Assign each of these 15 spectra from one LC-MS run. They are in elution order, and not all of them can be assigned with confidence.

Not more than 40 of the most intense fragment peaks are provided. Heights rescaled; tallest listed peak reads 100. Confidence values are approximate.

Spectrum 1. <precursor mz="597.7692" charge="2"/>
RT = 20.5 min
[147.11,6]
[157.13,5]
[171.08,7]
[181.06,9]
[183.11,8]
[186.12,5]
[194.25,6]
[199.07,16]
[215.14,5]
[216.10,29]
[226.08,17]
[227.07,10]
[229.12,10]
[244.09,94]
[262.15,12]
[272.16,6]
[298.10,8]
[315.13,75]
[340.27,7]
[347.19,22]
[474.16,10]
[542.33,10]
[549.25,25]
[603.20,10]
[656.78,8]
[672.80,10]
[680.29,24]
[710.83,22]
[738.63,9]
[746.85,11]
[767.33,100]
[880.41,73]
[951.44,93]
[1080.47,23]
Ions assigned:
mz,ion
147.11,y1+ +K
347.19,y3+ +AE
549.25,y5+ +SD
680.29,y6+ +M
767.33,y7+ +S
880.41,y8+ +L
951.44,y9+ +A
244.09,b2+ +NE
315.13,b3+ +A
226.08,b2-H2O+
227.07,b2-NH3+
298.10,b3-NH3+
216.10,a2+
Ranked matches: {"NEALSMSDAEK": "99%"}

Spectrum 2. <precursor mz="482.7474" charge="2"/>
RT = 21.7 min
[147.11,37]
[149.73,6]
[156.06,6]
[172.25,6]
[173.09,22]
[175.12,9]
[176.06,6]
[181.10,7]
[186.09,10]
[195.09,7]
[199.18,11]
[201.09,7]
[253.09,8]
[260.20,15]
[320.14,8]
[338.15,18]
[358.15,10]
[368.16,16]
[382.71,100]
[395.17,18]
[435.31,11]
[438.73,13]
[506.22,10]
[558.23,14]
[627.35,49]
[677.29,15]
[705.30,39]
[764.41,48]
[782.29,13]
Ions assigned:
mz,ion
147.11,y1+ +K
260.20,y2+ +L
627.35,y5+ +GYF
764.41,y6+ +H
382.71,y6++
201.09,b2+ +AE
338.15,b3+ +H
395.17,b4+ +G
558.23,b5+ +Y
705.30,b6+ +F
320.14,b3-H2O+
173.09,a2+
195.09,int. HG
358.15,int. HGY
368.16,int. GYF
Ranked matches: {"AEHGYFLK": "99%"}

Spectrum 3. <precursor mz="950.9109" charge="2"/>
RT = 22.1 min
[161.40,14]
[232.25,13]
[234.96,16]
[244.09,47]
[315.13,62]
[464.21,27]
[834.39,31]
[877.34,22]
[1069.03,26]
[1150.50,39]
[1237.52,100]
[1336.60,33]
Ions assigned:
mz,ion
464.21,y4+
834.39,y8+
1150.50,y11+ +SDN
1237.52,y12+ +S
1336.60,y13+ +V
244.09,b2+ +DQ
315.13,b3+ +A
Ranked matches: {"DQAYSVSSDNPSSVSSDR": "90%"}

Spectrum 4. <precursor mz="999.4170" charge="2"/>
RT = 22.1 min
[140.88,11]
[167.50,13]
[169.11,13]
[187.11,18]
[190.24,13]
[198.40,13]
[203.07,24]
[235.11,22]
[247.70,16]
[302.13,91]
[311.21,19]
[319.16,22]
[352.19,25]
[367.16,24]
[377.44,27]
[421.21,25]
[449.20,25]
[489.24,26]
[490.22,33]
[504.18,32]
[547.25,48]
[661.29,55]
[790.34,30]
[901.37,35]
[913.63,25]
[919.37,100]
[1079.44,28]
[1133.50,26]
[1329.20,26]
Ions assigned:
mz,ion
319.16,y3+ +N(deam)GK
490.22,y5+ +NG
547.25,y6+ +G
661.29,y7+ +N
790.34,y8+ +E
919.37,y9+ +E
203.07,b2+ +SD
302.13,b3+ +V
449.20,b4+ +F
187.11,y2-NH3+
901.37,y9-H2O+
421.21,a4+
235.11,int. FS
Ranked matches: {"SDVFSDQSNVEENGNGN(deam)GK": "65%", "SDVFSDQSNVEENGN(deam)GNGK": "25%"}
Too few site-determining ions to place the modification firmly.

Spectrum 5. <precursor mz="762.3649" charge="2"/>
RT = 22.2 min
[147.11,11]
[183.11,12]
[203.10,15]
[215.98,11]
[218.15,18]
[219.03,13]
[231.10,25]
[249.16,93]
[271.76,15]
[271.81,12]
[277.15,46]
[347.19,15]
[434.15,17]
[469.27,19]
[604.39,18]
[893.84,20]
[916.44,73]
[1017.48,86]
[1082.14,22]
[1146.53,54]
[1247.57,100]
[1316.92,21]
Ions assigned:
mz,ion
147.11,y1+ +K
218.15,y2+ +A
347.19,y3+ +E
916.44,y9+
1017.48,y10+ +T
1146.53,y11+ +E
1247.57,y12+ +T
277.15,b2+ +LY
249.16,a2+
203.10,int. TT
231.10,int. TE
Ranked matches: {"LYTETTD(-h2o)GSNIEAK": "55%", "LYTETTDGS(-h2o)NIEAK": "25%", "LYTETT(-h2o)DGSNIEAK": "5%"}
Too few site-determining ions to place the modification firmly.

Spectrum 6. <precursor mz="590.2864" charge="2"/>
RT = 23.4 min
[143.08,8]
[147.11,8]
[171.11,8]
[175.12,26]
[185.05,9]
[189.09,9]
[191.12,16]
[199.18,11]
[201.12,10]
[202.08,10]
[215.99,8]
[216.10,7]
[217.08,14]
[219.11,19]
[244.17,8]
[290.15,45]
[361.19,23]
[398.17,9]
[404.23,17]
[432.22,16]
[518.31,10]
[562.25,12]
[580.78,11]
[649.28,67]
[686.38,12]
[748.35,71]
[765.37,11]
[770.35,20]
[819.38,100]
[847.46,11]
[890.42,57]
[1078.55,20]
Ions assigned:
mz,ion
175.12,y1+ +R
562.25,y4+ +EEE
649.28,y5+ +S
748.35,y6+ +V
819.38,y7+ +A
890.42,y8+ +A
143.08,b2+ +AA
290.15,b3+ +F
361.19,b4+ +A
432.22,b5+ +A
171.11,int. AV
189.09,int. SE-CO
191.12,int. AF-CO
217.08,int. SE
219.11,int. AF
Ranked matches: {"AAFAAVSEEER": "99%"}

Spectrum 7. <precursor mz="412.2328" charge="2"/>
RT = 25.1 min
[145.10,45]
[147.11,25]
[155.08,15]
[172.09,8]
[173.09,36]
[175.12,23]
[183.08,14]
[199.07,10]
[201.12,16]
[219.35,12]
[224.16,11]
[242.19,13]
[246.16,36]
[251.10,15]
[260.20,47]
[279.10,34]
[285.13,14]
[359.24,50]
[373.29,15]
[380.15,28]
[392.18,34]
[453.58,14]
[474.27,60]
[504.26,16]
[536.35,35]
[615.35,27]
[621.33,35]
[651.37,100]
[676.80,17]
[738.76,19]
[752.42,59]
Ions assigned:
mz,ion
147.11,y1+ +K
260.20,y2+ +L
373.29,y3+ +L
536.35,y4+ +Y
651.37,y5+ +D
752.42,y6+ +T
173.09,b2+ +AT
242.19,y2-H2O+
155.08,b2-H2O+
145.10,a2+
251.10,int. DY-CO
279.10,int. DY
392.18,int. DYL
Ranked matches: {"ATDYLLK": "95%"}

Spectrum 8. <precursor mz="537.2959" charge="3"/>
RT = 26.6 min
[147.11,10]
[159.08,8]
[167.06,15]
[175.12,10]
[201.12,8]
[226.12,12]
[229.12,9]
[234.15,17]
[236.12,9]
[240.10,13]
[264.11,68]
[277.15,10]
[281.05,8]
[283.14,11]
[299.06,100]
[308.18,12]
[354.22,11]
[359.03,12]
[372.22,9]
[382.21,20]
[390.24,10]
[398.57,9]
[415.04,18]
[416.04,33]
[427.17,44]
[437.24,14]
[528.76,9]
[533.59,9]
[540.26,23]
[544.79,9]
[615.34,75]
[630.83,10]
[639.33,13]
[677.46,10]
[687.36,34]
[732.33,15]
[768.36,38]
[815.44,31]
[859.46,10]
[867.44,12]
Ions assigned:
mz,ion
147.11,y1+ +K
234.15,y2+ +S
390.24,y4+ +GV
615.34,y6+ +PQ
308.18,y6++
372.22,y7++ +K
264.11,b3+ +S(-h2o)GH
427.17,b4+ +Y
540.26,b5+ +I
639.33,b6+ +V
768.36,b7+ +E
867.44,b8+ +V
630.83,b12-NH3++
236.12,a3+
201.12,int. VE-CO
226.12,int. PQ
229.12,int. VE
277.15,int. YI
283.14,int. PQG
354.22,int. KPQ
382.21,int. PQGV
Ranked matches: {"S(-h2o)GHYIVEVKPQGVSK": "85%"}

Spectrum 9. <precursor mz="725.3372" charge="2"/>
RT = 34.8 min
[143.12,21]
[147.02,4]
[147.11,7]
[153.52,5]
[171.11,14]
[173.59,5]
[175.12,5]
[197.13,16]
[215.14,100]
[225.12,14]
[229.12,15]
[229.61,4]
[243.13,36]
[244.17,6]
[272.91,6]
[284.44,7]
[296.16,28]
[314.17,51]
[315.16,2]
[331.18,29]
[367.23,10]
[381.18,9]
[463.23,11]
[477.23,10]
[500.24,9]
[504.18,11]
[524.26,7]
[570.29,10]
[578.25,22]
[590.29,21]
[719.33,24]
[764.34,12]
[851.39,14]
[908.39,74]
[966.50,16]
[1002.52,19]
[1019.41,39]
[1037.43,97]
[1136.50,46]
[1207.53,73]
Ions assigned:
mz,ion
147.11,y1+ +K
463.23,y3+ +NW(ox)
578.25,y4+ +D
764.34,y5+ +W
908.39,y7+ +GS
1037.43,y8+ +E
1136.50,y9+ +V
1207.53,y10+ +A
243.13,b2+ +EI
314.17,b3+ +A
331.18,y2-H2O+
1019.41,y8-H2O+
225.12,b2-H2O+
296.16,b3-H2O+
524.26,b5-H2O+
215.14,a2+
143.12,int. AV-CO
171.11,int. AV
229.12,int. VE
Ranked matches: {"EIAVEGSWDNW(ox)K": "75%"}

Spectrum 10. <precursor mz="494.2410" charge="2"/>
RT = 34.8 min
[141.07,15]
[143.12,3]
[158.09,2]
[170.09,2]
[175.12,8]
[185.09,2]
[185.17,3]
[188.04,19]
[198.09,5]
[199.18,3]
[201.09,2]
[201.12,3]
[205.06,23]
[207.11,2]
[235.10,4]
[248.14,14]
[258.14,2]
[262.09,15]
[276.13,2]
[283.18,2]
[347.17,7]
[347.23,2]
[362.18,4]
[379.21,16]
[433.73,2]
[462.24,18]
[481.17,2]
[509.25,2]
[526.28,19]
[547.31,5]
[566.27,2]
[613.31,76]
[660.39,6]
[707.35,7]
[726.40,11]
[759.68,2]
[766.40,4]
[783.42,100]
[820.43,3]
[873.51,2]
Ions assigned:
mz,ion
175.12,y1+ +R
379.21,y3+ +GF
526.28,y4+ +F
613.31,y5+ +S
726.40,y6+ +I
783.42,y7+ +G
205.06,b2+ +GM(ox)
262.09,b3+ +G
158.09,y1-NH3+
362.18,y3-NH3+
509.25,y4-NH3+
766.40,y7-NH3+
141.07,b2-CH4SO+
198.09,b3-CH4SO+
462.24,parent-CH4SO++
201.12,int. IS
258.14,int. GIS
Ranked matches: {"GM(ox)GISFGFR": "99%"}

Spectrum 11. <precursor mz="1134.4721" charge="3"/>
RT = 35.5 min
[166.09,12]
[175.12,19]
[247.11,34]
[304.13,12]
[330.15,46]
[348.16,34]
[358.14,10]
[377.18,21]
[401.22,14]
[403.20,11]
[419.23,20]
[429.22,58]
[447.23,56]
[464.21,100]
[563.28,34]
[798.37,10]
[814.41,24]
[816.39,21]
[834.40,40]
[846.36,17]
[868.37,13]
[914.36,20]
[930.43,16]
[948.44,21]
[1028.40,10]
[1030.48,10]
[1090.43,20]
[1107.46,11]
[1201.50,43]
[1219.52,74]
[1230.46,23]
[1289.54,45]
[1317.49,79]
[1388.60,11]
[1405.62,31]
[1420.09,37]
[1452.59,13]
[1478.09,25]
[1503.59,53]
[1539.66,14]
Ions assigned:
mz,ion
175.12,y1+ +R
377.18,y3+ +SD
464.21,y4+ +S
563.28,y5+ +V
914.36,y8+ +PS(ph)S
1028.40,y9+ +N
1230.46,y11+ +SD
1317.49,y12+ +S
1503.59,y14+ +SV
1478.09,y27++
247.11,b2+ +VM(ox)
348.16,b3+ +T
447.23,b4+ +V
814.41,b8+
1030.48,b10+ +SE
816.39,y8-H3PO4+
930.43,y9-H3PO4+
1219.52,y12-H3PO4+
1405.62,y14-H3PO4+
330.15,b3-H2O+
429.22,b4-H2O+
419.23,a4+
Ranked matches: {"VM(ox)TVPGNVSEFDEDQAYSVSSDNPS(ph)SVSSDR": "50%", "VM(ox)TVPGNVSEFDEDQAYSVSSDNPSS(ph)VSSDR": "35%"}
Too few site-determining ions to place the modification firmly.

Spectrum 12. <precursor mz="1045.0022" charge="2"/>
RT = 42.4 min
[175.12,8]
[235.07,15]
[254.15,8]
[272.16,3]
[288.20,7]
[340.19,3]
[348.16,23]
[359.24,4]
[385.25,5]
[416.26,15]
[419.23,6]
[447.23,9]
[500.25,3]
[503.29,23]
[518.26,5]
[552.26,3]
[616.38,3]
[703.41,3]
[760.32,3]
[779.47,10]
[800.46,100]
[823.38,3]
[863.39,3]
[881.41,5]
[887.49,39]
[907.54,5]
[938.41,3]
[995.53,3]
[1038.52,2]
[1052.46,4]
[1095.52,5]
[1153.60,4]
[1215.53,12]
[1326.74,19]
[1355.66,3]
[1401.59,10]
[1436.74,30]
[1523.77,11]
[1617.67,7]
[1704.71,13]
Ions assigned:
mz,ion
175.12,y1+ +R
288.20,y2+ +I
385.25,y3+ +P
779.47,y7+
907.54,y9+ +GA
1153.60,y11+ +DM
1436.74,y13+ +PW
1523.77,y14+ +S
Ranked matches: {"STMSSASPWDMGAPSPIPIR isolated at M+1": "90%"}

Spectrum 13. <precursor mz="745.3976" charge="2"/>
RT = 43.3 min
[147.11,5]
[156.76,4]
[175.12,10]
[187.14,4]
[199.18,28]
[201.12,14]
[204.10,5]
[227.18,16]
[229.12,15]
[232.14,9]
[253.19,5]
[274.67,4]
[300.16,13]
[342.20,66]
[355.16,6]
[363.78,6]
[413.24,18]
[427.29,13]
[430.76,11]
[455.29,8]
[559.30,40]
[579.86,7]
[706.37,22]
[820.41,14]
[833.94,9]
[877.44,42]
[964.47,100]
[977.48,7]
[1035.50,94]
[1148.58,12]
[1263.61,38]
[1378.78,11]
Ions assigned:
mz,ion
175.12,y1+ +R
232.14,y2+ +G
559.30,y5+ +PVM
706.37,y6+ +F
820.41,y7+ +N
877.44,y8+ +G
964.47,y9+ +S
1035.50,y10+ +A
1148.58,y11+ +L
1263.61,y12+ +D
227.18,b2+ +LL
342.20,b3+ +D
455.29,b4+ +L
199.18,a2+
427.29,a4+
201.12,int. LD-CO
229.12,int. LD
300.16,int. DLA
413.24,int. LDLA
Ranked matches: {"LLDLASGNFPVMGR": "99%"}

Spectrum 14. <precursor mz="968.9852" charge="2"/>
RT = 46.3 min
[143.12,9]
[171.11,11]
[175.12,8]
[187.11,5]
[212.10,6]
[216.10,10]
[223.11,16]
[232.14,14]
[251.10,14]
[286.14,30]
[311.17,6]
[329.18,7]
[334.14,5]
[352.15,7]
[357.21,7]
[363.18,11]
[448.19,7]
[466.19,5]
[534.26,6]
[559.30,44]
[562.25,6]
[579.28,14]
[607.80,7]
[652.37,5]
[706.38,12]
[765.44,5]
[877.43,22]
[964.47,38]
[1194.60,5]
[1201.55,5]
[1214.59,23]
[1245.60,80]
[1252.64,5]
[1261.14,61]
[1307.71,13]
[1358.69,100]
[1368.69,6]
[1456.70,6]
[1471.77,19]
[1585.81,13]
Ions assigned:
mz,ion
175.12,y1+ +R
232.14,y2+ +G
363.18,y3+ +M
559.30,y5+ +PV
706.38,y6+ +F
877.43,y8+ +GN
964.47,y9+ +S
1245.60,y12+ +D(-h2o)LA
1358.69,y13+ +L
1471.77,y14+ +L
1585.81,y15+ +N
251.10,b2+ +SY
352.15,b3+ +T
466.19,b4+ +N
579.28,b5+ +L
334.14,b3-H2O+
448.19,b4-H2O+
562.25,b5-NH3+
223.11,a2+
216.10,int. TN
311.17,int. TNL-H2O
329.18,int. TNL
Ranked matches: {"SYTNLLD(-h2o)LASGNFPVMGR": "85%"}

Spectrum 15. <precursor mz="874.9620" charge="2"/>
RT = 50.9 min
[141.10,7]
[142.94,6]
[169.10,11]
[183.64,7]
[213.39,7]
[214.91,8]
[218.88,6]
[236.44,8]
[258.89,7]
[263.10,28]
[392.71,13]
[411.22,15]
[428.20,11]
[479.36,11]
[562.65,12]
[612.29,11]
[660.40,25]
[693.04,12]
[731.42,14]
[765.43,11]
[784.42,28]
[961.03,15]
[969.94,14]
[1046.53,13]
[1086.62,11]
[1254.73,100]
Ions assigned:
mz,ion
660.40,y6+
731.42,y7+ +A
1086.62,y10+ +ELI
1254.73,y12+ +PA
263.10,b2+ +FD
141.10,int. PA-CO
169.10,int. PA
411.22,int. PAEL
Ranked matches: {"FDMTPAELIAGIITEK": "90%"}

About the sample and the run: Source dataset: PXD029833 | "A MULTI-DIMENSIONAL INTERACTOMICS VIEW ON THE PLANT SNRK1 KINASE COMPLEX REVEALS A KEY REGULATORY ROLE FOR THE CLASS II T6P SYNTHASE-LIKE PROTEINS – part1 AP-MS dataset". Organism(s): Arabidopsis thaliana. GSrhino tag affinity purification on IgG magnetic beads from total protein extracts (some with DSP cross-linking or digitonin, or TAP), on-bead or in-solution Trypsin/Lys-C digestion, label-free LC-MS/MS on LTQ Orbitrap Velos or Q Exactive. Protein digestion was performed with trypsin.